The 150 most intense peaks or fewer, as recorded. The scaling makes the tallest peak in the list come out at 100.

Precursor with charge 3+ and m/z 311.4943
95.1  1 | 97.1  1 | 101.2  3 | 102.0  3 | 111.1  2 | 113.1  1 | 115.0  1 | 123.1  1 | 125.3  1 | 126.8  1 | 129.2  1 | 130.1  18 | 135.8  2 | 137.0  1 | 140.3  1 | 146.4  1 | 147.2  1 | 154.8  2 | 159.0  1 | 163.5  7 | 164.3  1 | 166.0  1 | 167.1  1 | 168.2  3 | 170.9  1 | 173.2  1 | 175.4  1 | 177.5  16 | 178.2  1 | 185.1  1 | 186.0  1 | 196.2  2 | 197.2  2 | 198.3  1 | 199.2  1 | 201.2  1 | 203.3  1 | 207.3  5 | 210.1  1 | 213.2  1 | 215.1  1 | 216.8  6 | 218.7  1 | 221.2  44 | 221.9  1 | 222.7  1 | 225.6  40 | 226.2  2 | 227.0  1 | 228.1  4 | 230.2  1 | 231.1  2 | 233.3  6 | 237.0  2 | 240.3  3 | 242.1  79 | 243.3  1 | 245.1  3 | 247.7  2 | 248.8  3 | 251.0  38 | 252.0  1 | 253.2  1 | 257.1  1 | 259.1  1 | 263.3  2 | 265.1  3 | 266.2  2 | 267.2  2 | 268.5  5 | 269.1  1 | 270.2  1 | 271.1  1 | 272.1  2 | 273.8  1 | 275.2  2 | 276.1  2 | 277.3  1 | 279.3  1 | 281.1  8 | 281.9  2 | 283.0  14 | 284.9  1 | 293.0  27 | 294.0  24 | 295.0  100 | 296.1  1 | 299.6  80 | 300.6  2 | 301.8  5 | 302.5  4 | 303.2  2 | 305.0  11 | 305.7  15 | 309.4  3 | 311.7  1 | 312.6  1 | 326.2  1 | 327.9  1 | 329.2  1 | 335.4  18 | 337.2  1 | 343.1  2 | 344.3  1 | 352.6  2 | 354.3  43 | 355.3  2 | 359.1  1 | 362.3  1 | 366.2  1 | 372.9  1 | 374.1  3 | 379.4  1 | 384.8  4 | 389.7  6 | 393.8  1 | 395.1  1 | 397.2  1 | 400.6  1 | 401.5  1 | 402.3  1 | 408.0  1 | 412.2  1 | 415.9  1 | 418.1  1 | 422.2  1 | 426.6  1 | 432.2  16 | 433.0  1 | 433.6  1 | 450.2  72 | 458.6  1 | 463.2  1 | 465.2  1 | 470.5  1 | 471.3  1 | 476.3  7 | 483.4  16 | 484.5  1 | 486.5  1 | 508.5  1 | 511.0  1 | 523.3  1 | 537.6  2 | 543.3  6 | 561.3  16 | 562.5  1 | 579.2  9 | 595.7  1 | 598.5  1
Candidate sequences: {"KGPAEDSTK": "99%"}
Molecular formula: C38H65N11O16
Residues the ladder does not order: K1-P3, S7-K9
Fragment annotation:
* 101.2 = a1
* 130.1 = y1-NH3
* 177.5 = b4^2
* 225.6 = y4^2
* 242.1 = b5^2
* 283.0 = b3
* 299.6 = b6^2
* 305.7 = prec-H2O^3
* 335.4 = y3
* 354.3 = b4
* 355.3 = b4 M+1
* 432.2 = y4-H2O
* 450.2 = y4
* 483.4 = b5
* 484.5 = b5 M+1
* 561.3 = y5-H2O
* 579.2 = y5

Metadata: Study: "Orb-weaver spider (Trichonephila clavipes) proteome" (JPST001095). Organism(s): Trichonephila clavipes. Experimental condition: material: dragline silk. The protease here was trypsin. The experiment used LTQ Orbitrap as its mass spectrometer. Fragment masses are of low resolution, good to about 0.5 m/z.